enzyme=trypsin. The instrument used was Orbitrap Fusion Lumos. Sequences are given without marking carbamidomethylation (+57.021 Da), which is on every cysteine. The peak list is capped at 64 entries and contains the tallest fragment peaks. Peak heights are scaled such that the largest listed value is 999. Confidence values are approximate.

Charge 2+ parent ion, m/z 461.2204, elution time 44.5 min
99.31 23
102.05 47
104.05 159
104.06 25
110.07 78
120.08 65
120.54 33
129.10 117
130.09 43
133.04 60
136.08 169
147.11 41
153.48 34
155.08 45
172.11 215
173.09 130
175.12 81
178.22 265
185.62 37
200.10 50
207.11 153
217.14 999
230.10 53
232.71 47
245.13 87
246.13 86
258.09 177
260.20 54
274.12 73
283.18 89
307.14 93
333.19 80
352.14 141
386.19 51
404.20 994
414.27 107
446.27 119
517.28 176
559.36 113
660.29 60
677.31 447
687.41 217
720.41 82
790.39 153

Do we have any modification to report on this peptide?
The answer is no.

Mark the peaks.
147.11 = y1 +K, 307.14 = y2 +C, 404.20 = y3 +P, 517.28 = y4 +L, 677.31 = y5 +C, 790.39 = y6 +I, 245.13 = b2 +MI, 129.10 = y1-18, 130.09 = y1-17, 660.29 = y5-17, 217.14 = a2, 230.10 = int PC-28, 246.13 = int IC-28, 258.09 = int PC, 274.12 = int IC, 104.05 = imm(M), 133.04 = imm(C(cam))

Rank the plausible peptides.
MICLPCK
Conf.: 0.99

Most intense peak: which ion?
Ion a2 is the peak at m/z 217.14: the first 2 residues (MI), charge 1+, minus CO.

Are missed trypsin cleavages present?
No missed cleavages.

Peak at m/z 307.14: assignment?
The identity of the m/z 307.14 peak is y2: the last 2 residues (CK), charge 1+.

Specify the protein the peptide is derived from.
Volume-regulated anion channel subunit LRRC8A (LRRC8A, Q8IWT6), residues 52 to 58.